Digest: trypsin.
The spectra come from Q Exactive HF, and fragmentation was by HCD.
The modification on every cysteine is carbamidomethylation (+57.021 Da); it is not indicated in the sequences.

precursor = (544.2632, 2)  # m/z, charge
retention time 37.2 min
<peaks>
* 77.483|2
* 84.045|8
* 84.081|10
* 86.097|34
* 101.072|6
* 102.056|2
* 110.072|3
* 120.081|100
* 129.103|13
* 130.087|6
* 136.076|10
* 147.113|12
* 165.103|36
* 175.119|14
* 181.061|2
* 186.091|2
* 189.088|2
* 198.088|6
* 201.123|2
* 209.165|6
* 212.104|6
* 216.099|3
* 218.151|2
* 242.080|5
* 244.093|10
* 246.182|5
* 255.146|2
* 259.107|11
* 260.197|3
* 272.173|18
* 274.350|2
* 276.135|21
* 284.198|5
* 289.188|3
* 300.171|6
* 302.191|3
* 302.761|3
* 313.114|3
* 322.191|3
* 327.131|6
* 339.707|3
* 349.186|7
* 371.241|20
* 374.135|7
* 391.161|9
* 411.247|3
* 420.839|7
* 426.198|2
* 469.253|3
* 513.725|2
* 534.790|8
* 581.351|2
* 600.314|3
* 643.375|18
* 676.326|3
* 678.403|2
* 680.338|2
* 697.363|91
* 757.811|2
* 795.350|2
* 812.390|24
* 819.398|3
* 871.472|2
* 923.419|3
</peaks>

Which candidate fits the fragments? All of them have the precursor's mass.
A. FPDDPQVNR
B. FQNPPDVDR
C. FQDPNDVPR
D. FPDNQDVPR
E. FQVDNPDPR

FQDPNDVPR, listed as C. Number of matched b and y ions: 1 for A, 3 for B, 9 for C, 3 for D and 4 for E.

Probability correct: 0.99
Peak identities: imm Q-NH3 at 84.045 | imm Q at 101.072 | imm F at 120.081 | y1 at 175.119 | int. PN at 212.104 | int. QD-CO at 216.099 | int. QD at 244.093 | y2-NH3 at 255.146 | b2-NH3 at 259.107 | y2 at 272.173 | b2 at 276.135 | int. DPN at 327.131 | y6++ at 349.186 | y3 at 371.241 | b3-NH3 at 374.135 | b3 at 391.161 | int. PNDV at 426.198 | y5 at 600.314 | y6-NH3 at 680.338 | y6 at 697.363 | y7 at 812.390 | y8-NH3 at 923.419